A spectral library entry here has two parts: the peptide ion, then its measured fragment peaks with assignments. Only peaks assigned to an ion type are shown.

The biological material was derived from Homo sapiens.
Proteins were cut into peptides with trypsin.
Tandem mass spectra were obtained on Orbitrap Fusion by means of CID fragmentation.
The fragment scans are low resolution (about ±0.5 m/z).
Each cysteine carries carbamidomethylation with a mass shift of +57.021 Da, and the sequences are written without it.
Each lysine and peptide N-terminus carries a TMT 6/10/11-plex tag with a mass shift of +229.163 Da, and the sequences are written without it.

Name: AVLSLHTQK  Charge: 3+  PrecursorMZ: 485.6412
376.27 / 7 "y1"
377.36 / 2 "y1+i"
425.83 / 9 "b6²⁺"
479.86 / 100 "parent-H2O³⁺"
504.34 / 7 "y2"
505.23 / 2 "y2+i"
600.43 / 2 "b4"
605.43 / 15 "y3"
606.40 / 5 "y3+i"
713.52 / 10 "b5"
714.50 / 3 "b5+i"
Est. probability: 95%

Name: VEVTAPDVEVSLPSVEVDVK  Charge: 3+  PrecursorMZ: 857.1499
376.23 / 25 "y1"
475.35 / 7 "y2"
551.61 / 23 "y8²⁺"
585.56 / 19 "b9²⁺"
590.37 / 14 "y3"
591.40 / 4 "y3+i"
635.07 / 31 "b10²⁺"
658.37 / 4 "b4"
669.58 / 56 "b11-H2O²⁺"
689.51 / 13 "y4"
726.10 / 100 "b12-H2O²⁺"
729.45 / 17 "b5"
730.55 / 8 "b5+i"
818.48 / 19 "y5"
819.51 / 11 "y5+i"
917.58 / 3 "y6"
941.19 / 8 "b16²⁺"
1004.61 / 3 "y7"
1040.61 / 14 "b8"
1041.77 / 5 "b8+i"
1083.61 / 6 "y8-H2O"
1101.65 / 81 "y8"
1102.63 / 42 "y8+i"
1169.67 / 8 "b9"
1337.75 / 6 "b11-H2O"
1468.86 / 22 "b12"
1469.79 / 16 "b12+i"
Est. probability: 99%

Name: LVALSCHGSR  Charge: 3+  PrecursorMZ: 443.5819
158.09 / 6 "y1-NH3"
175.14 / 20 "y1"
228.66 / 37 "y4²⁺"
262.13 / 4 "y2"
308.65 / 19 "y5²⁺"
319.18 / 86 "y3"
343.20 / 29 "b1 or y6-H2O²⁺"
352.33 / 59 "y6²⁺"
357.18 / 12 "b5²⁺"
408.69 / 16 "y7²⁺"
428.24 / 12 "b6-H2O²⁺"
456.24 / 73 "y4"
457.22 / 17 "y4+i"
505.93 / 24 "b7²⁺"
513.39 / 100 "b3"
514.38 / 25 "b3+i"
534.24 / 9 "b8²⁺"
578.00 / 28 "b9²⁺"
616.30 / 40 "y5"
617.39 / 8 "y5+i"
626.50 / 59 "b4"
627.46 / 18 "b4+i"
695.48 / 9 "b5-H2O"
696.52 / 4 "b5-H2O+i"
703.29 / 46 "y6"
704.33 / 11 "y6+i"
713.50 / 24 "b5"
714.51 / 8 "b5+i"
873.51 / 18 "b6"
874.49 / 5 "b6+i"
Est. probability: 99%

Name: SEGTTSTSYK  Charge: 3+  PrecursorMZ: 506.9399
364.31 / 6 "y4²⁺"
376.26 / 49 "y1"
377.19 / 10 "y1+i"
438.41 / 39 "b7-H2O²⁺"
481.83 / 100 "b8-H2O²⁺"
490.72 / 38 "b8²⁺"
539.36 / 71 "y2"
540.28 / 20 "y2+i"
563.36 / 49 "b9-H2O²⁺"
572.42 / 11 "b9²⁺"
626.35 / 22 "y3"
627.34 / 5 "y3+i"
Est. probability: 99%

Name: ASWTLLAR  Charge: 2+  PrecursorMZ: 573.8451
175.07 / 38 "y1"
273.17 / 15 "a1"
301.16 / 31 "b1"
342.23 / 15 "y3-NH3"
388.25 / 25 "b2"
546.34 / 24 "a3"
556.26 / 16 "b3-H2O or y5-NH3"
564.55 / 84 "parent-H2O²⁺"
675.39 / 68 "b4"
676.45 / 13 "b4+i"
759.50 / 14 "y6"
788.52 / 100 "b5"
789.49 / 38 "b5+i"
846.46 / 59 "y7"
847.57 / 20 "y7+i"
901.54 / 74 "b6"
902.55 / 32 "b6+i"
972.61 / 55 "b7"
973.68 / 19 "b7+i"
Est. probability: 98%